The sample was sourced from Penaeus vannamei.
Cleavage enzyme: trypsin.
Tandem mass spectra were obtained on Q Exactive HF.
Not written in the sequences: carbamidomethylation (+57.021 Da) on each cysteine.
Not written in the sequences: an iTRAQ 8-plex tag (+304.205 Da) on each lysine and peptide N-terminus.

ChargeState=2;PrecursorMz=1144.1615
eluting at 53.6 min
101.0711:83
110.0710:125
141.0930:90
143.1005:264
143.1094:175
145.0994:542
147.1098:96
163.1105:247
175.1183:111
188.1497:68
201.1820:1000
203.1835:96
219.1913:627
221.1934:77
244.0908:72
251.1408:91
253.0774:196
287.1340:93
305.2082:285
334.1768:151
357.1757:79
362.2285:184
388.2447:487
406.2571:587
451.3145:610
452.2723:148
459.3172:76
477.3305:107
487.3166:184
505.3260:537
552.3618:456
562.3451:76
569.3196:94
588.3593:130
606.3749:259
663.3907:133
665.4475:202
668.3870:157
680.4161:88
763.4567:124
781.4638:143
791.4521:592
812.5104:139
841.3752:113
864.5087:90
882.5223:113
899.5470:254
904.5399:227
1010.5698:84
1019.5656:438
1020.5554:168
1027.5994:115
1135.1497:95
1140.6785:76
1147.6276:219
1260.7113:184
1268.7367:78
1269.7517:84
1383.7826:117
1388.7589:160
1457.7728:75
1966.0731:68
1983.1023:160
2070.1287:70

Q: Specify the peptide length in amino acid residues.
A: Peptide length = 15 residues.

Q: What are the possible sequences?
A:
1. TVTGQIDQLQSFLTK (99%)

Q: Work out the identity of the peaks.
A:
| m/z | ion |
|---|---|
| 451.3145 | y1 |
| 791.4521 | b5 |
| 406.2571 | b1 |
| 505.3260 | b2 |
| 552.3618 | y2 |
| 1019.5656 | b7 |
| 305.2082 | tag ion |
| 606.3749 | b3 |
| 899.5470 | y5 |
| 904.5399 | b6 |
| 1147.6276 | b8 |
| 665.4475 | y3 |
| 1260.7113 | b9 |
| 487.3166 | b2-H2O |
| 1388.7589 | b10 |
| 812.5104 | y4 |
| 663.3907 | b4 |
| 588.3593 | b3-H2O |
| 763.4567 | a5 |
| 1383.7826 | y9 |
| 1027.5994 | y6 |
| 882.5223 | y5-NH3 |
| 477.3305 | a2 |
| 1135.1497 | p-H2O++ |
| 287.1340 | int TGQ |
| 1010.5698 | y6-NH3 |
| 101.0711 | imm Q |
| 357.1757 | int QID |
| 1268.7367 | y8 |
| 562.3451 | y7-NH3++ |
| 1140.6785 | y7 |
| 1457.7728 | b11-H2O |
| 244.0908 | int DQ |

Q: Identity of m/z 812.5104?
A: Ion: y4. m/z: 812.5104. Corresponds to the last 4 residues (FLTK), charge 1+.

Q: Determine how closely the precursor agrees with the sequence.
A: Theory gives m/z 1144.1595; the error is then +1.7 ppm.

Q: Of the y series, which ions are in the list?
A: y1, y2, y3, y4, y5, y6, y7, y8 and y9.

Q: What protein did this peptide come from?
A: Dystonin (C7M84_001424, A0A423TTR8), residues 1826 to 1840.